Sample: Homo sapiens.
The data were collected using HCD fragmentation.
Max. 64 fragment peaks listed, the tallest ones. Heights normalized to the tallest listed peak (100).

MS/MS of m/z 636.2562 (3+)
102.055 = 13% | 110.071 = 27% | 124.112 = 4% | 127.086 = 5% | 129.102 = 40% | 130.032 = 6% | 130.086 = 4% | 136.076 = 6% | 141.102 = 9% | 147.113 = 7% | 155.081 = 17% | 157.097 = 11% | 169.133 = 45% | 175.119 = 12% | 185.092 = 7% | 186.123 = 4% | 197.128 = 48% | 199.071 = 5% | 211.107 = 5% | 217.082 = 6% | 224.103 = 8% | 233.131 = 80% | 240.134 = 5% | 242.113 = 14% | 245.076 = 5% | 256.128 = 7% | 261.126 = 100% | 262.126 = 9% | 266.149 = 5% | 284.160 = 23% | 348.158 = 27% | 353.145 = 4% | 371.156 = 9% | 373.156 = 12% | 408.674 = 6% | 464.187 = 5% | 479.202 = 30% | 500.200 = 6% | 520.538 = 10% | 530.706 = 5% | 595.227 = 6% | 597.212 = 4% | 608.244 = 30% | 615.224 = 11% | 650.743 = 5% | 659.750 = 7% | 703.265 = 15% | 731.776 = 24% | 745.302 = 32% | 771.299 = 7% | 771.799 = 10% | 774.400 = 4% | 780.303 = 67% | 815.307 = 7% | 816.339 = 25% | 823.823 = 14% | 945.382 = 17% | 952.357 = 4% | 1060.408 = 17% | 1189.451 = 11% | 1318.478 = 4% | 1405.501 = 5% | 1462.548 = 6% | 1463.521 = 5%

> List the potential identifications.
* M(+15.99)LSPGSEEDEAHEGC(+57.02)SR - confident, 99%

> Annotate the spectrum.
102.055 -> imm E; 110.071 -> imm H; 127.086 -> int. PG-CO; 155.081 -> int. PG; 157.097 -> int. SP-CO; 175.119 -> y1; 185.092 -> int. SP; 197.128 -> b2-CH4SO; 199.071 -> int. SE-H2O; 217.082 -> int. SE; 224.103 -> int. SPG-H2O; 233.131 -> a2; 242.113 -> int. SPG; 245.076 -> int. ED; 261.126 -> b2; 284.160 -> b3-CH4SO; 348.158 -> b3; 371.156 -> int. PGSE; 373.156 -> y6^2+; 408.674 -> y7^2+; 464.187 -> y8-H2O^2+; 479.202 -> y4; 500.200 -> int. PGSEE; 520.538 -> y14^3+; 530.706 -> y9^2+; 595.227 -> y10^2+; 608.244 -> y5; 615.224 -> int. PGSEED; 650.743 -> y11-H2O^2+; 659.750 -> y11^2+; 703.265 -> y12^2+; 731.776 -> y13^2+; 745.302 -> y6; 771.299 -> y14-H2O^2+; 771.799 -> y14-H2O^2+ iso1; 780.303 -> y14^2+; 815.307 -> y15-NH3^2+; 816.339 -> y7; 823.823 -> y15^2+; 945.382 -> y8; 1060.408 -> y9; 1189.451 -> y10; 1462.548 -> y13